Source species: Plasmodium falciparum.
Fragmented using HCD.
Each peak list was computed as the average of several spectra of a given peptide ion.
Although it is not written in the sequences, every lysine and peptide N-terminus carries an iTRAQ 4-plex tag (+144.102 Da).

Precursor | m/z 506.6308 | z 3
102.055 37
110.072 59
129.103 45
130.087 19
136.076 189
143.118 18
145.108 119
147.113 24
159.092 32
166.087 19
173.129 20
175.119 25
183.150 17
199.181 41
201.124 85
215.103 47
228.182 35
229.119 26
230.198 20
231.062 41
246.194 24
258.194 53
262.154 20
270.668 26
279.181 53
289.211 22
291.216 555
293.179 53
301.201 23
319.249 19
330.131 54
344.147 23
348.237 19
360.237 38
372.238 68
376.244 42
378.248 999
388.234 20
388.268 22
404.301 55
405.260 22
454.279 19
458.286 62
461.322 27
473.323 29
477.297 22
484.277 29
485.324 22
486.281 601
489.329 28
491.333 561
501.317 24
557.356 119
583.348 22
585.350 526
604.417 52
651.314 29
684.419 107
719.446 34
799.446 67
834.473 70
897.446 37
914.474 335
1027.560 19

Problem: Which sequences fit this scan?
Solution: INNVVDDIISK, 0.99

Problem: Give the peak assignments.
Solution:
  291.216 y(1)
  378.248 y(2)
  491.333 y(3)
  604.417 y(4)
  719.446 y(5)
  834.473 y(6)
  258.194 b(1)
  372.238 b(2)
  486.281 b(3)
  585.350 b(4)
  684.419 b(5)
  799.446 b(6)
  914.474 b(7)
  1027.560 b(8)
  360.237 y(2)-H2O
  473.323 y(3)-H2O
  897.446 b(7)-NH3
  230.198 a(1)
  458.286 a(3)
  557.356 a(4)
  173.129 int(IS-CO)
  201.124 int(IS)
  215.103 int(VD)
  229.119 int(DI)
  231.062 int(DD)
  330.131 int(VDD)
  344.147 int(DDI)
  145.108 cleaved tag

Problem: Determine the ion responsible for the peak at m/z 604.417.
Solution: m/z 604.417 represents y(4), namely the last 4 residues (IISK), charge 1+.

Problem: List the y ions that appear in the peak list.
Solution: y1, y2, y3, y4, y5 and y6.

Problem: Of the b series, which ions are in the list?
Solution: b1, b2, b3, b4, b5, b6, b7 and b8.